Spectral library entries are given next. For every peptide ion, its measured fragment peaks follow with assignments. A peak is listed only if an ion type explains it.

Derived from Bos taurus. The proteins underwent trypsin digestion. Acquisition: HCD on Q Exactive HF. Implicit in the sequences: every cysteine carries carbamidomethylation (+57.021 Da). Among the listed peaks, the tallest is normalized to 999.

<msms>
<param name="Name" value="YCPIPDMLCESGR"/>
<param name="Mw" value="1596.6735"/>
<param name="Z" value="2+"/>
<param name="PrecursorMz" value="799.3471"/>
<mass>1064.447 1274.582 324.101 136.076 175.119 852.369 532.726 296.106 371.172 608.246 721.329</mass>
<h>999 593 274 234 218 183 164 106 84 47 45</h>
<ion>"y9" "y11" "b2" "imm Y" "y1" "y7" "y9²⁺" "a2" "CPI internal" "y5" "y6"</ion>
</msms>
Estimated probability: 0.99

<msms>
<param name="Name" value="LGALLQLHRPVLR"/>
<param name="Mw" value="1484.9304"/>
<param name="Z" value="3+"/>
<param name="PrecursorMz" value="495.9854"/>
<mass>686.929 175.119 566.357 171.113 110.071 622.901 658.419 242.151 509.815 492.292 143.117 678.421</mass>
<h>999 435 393 341 297 274 273 217 210 128 115 108</h>
<ion>"y12²⁺" "y1" "y9²⁺" "b2" "imm H" "y10²⁺" "y11²⁺" "b3" "y8²⁺" "LQLH internal" "a2" "y12-NH3²⁺"</ion>
</msms>
Estimated probability: 0.99

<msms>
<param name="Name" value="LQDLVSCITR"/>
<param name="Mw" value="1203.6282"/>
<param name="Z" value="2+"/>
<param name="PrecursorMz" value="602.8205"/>
<mass>963.491 175.119 636.311 242.150 735.385 848.465 357.176 225.124 1074.520 276.166</mass>
<h>999 736 505 431 393 314 279 198 185 122</h>
<ion>"y8" "y1" "y5" "b2" "y6" "y7" "b3" "b2-NH3" "y9-NH3" "y2"</ion>
</msms>
Estimated probability: 0.99

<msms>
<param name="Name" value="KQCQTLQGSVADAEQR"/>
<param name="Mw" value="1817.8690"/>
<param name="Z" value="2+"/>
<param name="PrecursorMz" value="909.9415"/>
<mass>932.441 1060.503 503.256 901.429 1562.724 1274.630 1173.579 303.177 175.119 900.939 1402.676 689.319 759.379 1316.623 240.133 618.283 875.419 1043.473 239.152 788.390 845.896 289.097 887.435 1545.702 1385.669 836.892 870.413 741.366 257.161 1130.558 286.150 390.146 528.220</mass>
<h>999 788 771 753 685 605 458 443 407 405 353 314 264 261 250 229 221 203 197 183 179 156 155 134 113 112 97 91 90 83 74 73 72</h>
<ion>"y9" "y10" "y4" "precursor-NH3²⁺" "y14" "y12" "y11" "y2" "y1" "precursor-H2O²⁺" "y13" "y6" "b6" "b12" "b2-NH3" "y5" "y8" "y10-NH3" "b2-H2O" "y7" "y15²⁺" "QC internal" "b7" "y14-NH3" "y13-NH3" "y15-H2O²⁺" "b7-NH3" "b6-H2O" "b2" "b10" "y2-NH3" "CQT internal" "b4-NH3"</ion>
</msms>
Estimated probability: 0.99